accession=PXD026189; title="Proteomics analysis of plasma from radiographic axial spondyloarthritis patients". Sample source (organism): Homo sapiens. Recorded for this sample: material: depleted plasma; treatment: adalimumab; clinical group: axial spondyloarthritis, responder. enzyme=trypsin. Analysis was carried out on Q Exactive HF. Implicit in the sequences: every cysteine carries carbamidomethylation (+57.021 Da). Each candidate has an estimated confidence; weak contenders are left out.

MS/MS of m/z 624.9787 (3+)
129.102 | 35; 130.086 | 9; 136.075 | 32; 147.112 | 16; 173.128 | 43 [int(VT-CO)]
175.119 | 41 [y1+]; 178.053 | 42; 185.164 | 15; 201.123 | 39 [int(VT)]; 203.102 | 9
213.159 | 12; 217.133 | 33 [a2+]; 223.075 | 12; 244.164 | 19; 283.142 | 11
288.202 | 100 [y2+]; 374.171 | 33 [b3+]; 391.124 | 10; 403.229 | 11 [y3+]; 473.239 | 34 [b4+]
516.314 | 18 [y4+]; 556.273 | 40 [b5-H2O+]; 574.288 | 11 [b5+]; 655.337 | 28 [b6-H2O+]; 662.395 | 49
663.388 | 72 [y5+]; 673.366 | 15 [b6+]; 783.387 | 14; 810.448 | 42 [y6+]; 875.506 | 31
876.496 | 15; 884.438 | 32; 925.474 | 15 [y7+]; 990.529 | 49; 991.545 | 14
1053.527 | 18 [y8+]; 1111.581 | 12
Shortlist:
#1 PFEVTVM(ox)QDFFIDLR - almost certain, 99%
Chemical formula: C87H129N19O25S | Calculated mass: 1871.9128 Da | Explained intensity: 58% | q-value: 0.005 | Protein match: Complement C3 (C3, P01024) | Measured neutral mass: 1871.914 Da